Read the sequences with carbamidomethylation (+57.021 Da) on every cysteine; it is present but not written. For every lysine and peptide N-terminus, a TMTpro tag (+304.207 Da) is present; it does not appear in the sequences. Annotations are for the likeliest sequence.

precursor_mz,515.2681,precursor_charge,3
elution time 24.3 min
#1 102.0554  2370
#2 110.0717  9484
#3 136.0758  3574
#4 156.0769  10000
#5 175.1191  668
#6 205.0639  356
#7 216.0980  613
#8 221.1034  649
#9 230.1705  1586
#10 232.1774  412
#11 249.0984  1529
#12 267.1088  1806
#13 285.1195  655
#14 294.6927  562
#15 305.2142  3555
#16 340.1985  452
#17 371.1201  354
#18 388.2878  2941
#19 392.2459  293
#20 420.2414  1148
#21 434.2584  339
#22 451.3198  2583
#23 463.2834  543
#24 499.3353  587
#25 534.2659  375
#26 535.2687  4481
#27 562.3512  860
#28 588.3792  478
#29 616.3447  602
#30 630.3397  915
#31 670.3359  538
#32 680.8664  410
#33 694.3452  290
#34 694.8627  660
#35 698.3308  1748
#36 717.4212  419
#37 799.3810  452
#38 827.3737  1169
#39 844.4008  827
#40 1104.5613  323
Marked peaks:
156.0769  y1 +H
285.1195  y2 +E
717.4212  y3 +K
420.2414  b1 +D
535.2687  b2 +D
698.3308  b3 +Y
827.3737  b4 +E
630.3397  b5²⁺ +K
694.8627  b6²⁺ +E
267.1088  y2-H2O
392.2459  a1
670.3359  a3
799.3810  a4
562.3512  int. EK
102.0554  Imm-E
110.0717  Imm-H
136.0758  Imm-Y
305.2142  tag ion
Sequence: DDYEKEH, confident, 99%
Modifications: only the fixed ones | Chemical formula: C55[13C]14H104N12[15N]4O23 | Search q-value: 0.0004 | Neutral mass: 1542.782 Da

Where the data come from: The sample comes from Arabidopsis thaliana. The sample: material: seedlings; medium: MS solid medium. For digestion, trypsin was used. Which instrument and fragmentation? Q Exactive HF and HCD.